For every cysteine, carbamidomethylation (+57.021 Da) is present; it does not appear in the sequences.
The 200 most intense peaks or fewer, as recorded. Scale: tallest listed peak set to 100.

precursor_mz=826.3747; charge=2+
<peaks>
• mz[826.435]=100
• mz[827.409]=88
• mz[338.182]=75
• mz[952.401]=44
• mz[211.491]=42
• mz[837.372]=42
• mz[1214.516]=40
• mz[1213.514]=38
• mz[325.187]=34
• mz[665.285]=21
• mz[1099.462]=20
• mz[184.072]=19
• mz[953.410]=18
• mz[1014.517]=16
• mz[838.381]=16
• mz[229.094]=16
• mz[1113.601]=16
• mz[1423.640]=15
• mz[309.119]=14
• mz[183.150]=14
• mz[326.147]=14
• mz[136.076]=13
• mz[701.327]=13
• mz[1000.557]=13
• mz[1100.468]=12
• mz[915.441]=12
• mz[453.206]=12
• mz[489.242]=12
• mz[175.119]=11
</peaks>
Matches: {"NNPLNFDATPDDYR": "99%"}
PTMs: none
Calculated monoisotopic mass: 1650.7274 Da
Intensity explained: 57%
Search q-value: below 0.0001
Observed mass: 1650.735 Da
Ions assigned: 175.119 is y1; 338.182 is y2; 453.206 is y3; 665.285 is y5; 837.372 is y7; 952.401 is y8; 1099.462 is y9; 1213.514 is y10; 1423.640 is y12; 229.094 is b2; 326.147 is b3; 309.119 is b3-NH3; 325.187 is NPL internal; 136.076 is immonium Y; 838.381 is y7 13C; 953.410 is y8 13C; 1100.468 is y9 13C; 1214.516 is y10 13C

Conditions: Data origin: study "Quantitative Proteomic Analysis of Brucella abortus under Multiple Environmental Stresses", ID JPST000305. The specimen is from Brucella abortus. The sample: strain: 104-M; material: cells. enzyme=trypsin. MS instrument: Q Exactive.